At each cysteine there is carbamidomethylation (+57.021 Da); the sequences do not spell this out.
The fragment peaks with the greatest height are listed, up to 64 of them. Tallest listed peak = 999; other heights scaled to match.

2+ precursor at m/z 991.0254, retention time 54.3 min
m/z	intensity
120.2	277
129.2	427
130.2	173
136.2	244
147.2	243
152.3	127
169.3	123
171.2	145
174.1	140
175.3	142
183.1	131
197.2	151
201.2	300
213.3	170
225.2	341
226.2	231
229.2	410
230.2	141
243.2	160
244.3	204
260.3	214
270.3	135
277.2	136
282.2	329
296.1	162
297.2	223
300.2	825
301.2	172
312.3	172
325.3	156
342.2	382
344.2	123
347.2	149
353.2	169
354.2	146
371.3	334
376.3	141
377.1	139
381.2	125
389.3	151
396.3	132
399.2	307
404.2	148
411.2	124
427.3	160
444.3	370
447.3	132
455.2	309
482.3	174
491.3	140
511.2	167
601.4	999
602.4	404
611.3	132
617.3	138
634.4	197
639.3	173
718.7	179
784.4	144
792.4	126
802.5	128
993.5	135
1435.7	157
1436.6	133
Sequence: EVAVFPAGVADKYW(kyn)PTVK, about even, 40%
Explained peaks:
ion	m/z
imm F	120.2
y(1)-H2O+	129.2
imm Y	136.2
y(1)+	147.2
a(2)+	201.2
b(2)+	229.2
b(3)-H2O+	282.2
b(3)+	300.2
y(3)+	347.2
a(4)+	371.3
b(4)-H2O+	381.2
b(4)+	399.2
y(4)-NH3+	427.3
y(4)+	444.3
y(5)-NH3+	617.3
y(5)+	634.4
y(13)++	718.7
y(13)+	1435.7
y(13)+ iso1	1436.6

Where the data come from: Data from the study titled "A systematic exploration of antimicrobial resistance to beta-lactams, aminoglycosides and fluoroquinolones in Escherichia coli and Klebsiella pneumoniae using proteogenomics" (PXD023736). In terms of species, the sample is from Escherichia coli. The sample: material: cell pellet; medium: Mueller-Hinton II broth; time: overnight culture. Enzymatic digestion was performed using trypsin. Peptides were fragmented with HCD and the spectra were recorded on Orbitrap Fusion Lumos. Fragment tolerance: 0.5 m/z.